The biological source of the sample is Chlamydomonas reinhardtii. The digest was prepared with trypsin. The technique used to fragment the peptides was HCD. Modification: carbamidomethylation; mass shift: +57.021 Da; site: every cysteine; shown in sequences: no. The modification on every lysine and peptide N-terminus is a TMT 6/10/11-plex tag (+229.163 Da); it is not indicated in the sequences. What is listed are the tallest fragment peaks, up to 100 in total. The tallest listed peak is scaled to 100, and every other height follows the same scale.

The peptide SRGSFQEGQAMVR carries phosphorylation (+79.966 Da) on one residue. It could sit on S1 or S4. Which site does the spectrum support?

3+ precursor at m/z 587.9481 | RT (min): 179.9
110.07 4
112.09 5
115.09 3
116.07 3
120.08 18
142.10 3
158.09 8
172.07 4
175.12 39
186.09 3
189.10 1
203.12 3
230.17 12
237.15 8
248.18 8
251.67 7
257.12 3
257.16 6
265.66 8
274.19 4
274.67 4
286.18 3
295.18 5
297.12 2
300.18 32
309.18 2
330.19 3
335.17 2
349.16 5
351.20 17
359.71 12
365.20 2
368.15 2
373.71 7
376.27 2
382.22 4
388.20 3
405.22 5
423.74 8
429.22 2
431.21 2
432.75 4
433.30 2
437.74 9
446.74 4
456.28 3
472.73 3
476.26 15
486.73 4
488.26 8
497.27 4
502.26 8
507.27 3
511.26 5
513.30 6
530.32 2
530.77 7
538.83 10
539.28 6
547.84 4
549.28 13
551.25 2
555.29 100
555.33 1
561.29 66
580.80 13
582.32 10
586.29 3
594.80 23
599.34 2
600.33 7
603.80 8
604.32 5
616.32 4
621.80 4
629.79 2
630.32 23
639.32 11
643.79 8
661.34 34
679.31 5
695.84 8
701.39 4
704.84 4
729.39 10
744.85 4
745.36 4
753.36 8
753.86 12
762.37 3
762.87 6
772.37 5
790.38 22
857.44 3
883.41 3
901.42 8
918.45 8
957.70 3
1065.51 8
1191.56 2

Looking at b2++ at 237.15, b3++ at 265.66 and b3 at 530.32, the match is with S4, not with S1. Answer: S4 (SRGS(+79.97)FQEGQAMVR).

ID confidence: high, 99%
Peak annotations:
imm. R-NH3: 112.09
imm. F: 120.08
y1-NH3: 158.09
y1: 175.12
internal GQ: 186.09
cleaved tag: 230.17
b2++: 237.15
internal GQA: 257.12
y2-NH3: 257.16
b3++: 265.66
y2: 274.19
b4-H3PO4++: 300.18
b4++: 349.16
b5-H3PO4++: 373.71
y3-NH3: 388.20
y3: 405.22
b6-H3PO4++: 437.74
b2-NH3: 456.28
y4: 476.26
b6++: 486.73
b7-H3PO4++: 502.26
b3-NH3: 513.30
b3: 530.32
b8-H3PO4++: 530.77
b7++: 551.25
prec-H3PO4+++: 555.29
b9-H3PO4++: 594.80
b4-H3PO4: 599.34
y5: 604.32
b10-H3PO4++: 630.32
b9++: 643.79
y6: 661.34
b10++: 679.31
b11-H3PO4++: 695.84
y7-H2O: 772.37
y7: 790.38
y8-NH3: 901.42
y8: 918.45
y9: 1065.51
y11-H3PO4: 1191.56